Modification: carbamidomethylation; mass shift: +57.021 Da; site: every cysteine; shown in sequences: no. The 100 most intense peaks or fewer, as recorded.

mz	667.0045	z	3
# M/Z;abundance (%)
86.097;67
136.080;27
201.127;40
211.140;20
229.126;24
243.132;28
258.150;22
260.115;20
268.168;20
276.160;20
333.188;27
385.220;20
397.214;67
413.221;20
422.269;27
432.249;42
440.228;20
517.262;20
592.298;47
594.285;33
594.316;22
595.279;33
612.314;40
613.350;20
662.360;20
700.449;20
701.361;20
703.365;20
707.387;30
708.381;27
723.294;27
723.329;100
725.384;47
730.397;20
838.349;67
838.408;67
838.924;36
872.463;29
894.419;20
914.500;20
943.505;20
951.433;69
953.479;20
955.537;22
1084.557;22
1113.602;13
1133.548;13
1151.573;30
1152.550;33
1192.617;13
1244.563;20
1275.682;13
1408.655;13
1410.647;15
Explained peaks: 276.160 y_2 +EK, 432.249 y_4 +VG, 723.329 y_6 +MC, 838.349 y_7 +D, 951.433 y_8 +L, 1408.655 y_12, 838.408 y_15^2+ +PGL, 258.150 y_2-H2O, 1133.548 y_10-H2O, 703.365 b_7-NH3, 268.168 int(IPG), 397.214 int(PGLE), 86.097 Imm-L/I
Peptide call: (-17.03)-QVIPGLEQSLLDMCVGEK
Confidence in the match: 90%
Mods: cyclisation to pyroglutamate on the N-terminus
Explained intensity: 36%
Protein match: Peptidyl-prolyl cis-trans isomerase FKBP11 (FKBP11, Q9NYL4)

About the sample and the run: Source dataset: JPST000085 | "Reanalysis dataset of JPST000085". Organism(s): Homo sapiens. Recorded for this sample: strain: 585A1 induced pluripotent stem cell line; material: cells. Protease: trypsin. The spectra were recorded on TripleTOF 5600.